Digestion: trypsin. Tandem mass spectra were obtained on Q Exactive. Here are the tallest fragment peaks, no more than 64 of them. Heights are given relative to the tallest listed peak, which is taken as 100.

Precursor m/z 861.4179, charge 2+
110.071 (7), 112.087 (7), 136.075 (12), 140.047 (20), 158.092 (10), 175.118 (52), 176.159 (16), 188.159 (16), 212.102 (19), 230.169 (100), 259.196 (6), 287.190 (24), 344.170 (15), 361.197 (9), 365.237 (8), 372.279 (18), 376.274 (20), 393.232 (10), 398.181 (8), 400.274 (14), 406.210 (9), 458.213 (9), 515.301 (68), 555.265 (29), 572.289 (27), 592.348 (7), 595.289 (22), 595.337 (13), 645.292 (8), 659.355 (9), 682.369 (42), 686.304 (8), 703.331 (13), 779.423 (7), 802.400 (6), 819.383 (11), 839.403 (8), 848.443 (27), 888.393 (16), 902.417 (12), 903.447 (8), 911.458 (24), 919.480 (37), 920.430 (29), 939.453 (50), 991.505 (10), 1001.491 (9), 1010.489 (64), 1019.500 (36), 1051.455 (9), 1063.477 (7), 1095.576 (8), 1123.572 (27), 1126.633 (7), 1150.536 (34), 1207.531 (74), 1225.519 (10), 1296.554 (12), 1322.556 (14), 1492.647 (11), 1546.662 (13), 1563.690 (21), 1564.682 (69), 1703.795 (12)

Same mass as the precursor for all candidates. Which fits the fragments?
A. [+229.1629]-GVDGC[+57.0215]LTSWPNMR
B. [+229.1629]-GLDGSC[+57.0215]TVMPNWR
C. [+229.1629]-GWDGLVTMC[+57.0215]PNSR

Option B. b and y ions matched: 4 for A, 17 for B and 2 for C.

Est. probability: 99%
Assignments: 112.087 immonium R-NH3, 158.092 y1-NH3, 175.118 y1, 212.102 internal PN, 230.169 cleaved tag, 259.196 a1, 287.190 b1, 344.170 y2-NH3, 361.197 y2, 372.279 a2, 398.181 internal PNW, 400.274 b2, 458.213 y3-NH3, 515.301 b3, 555.265 y4-NH3, 572.289 y4, 659.355 b5, 686.304 y5-NH3, 703.331 y5, 802.400 y6, 819.383 b6, 902.417 b7-H2O, 903.447 y7, 920.430 b7, 991.505 a8, 1001.491 b8-H2O, 1019.500 b8, 1063.477 y8, 1150.536 b9, 1207.531 y10, 1322.556 y11